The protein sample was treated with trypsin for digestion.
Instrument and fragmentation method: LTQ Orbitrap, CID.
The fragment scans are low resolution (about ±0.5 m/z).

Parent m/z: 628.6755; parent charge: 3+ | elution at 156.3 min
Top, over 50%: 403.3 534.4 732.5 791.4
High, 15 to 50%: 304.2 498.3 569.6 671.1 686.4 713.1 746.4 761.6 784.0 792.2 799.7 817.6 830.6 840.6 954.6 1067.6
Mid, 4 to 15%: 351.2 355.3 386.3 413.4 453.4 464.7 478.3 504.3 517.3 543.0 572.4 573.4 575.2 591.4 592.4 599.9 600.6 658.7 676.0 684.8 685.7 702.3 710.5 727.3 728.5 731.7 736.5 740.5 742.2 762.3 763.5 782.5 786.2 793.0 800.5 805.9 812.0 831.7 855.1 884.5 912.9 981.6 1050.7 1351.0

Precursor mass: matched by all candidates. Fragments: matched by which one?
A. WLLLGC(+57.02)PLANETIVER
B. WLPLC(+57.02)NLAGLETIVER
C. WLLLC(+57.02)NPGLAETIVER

C
Totals of matched b and y ions: 7 for A, 5 for B and 13 for C.

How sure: firm
Fragment ions: y2 = 304.2 | y3 = 403.3 | y6 = 746.4 | y7 = 817.6 | y10 2+ = 543.0 | y11 2+ = 599.9 | y13 2+ = 736.5 | b3 = 413.4 | b5 = 686.4 | b8 = 954.6 | b9 = 1067.6 | b9 2+ = 534.4 | b10 2+ = 569.6 | b12 2+ = 684.8 | b14 2+ = 791.4 | y3-NH3 = 386.3 | y4-H2O = 498.3 | y14-H2O 2+ = 784.0 | y15-H2O 2+ = 840.6 | b12-H2O 2+ = 676.0 | b13-H2O 2+ = 732.5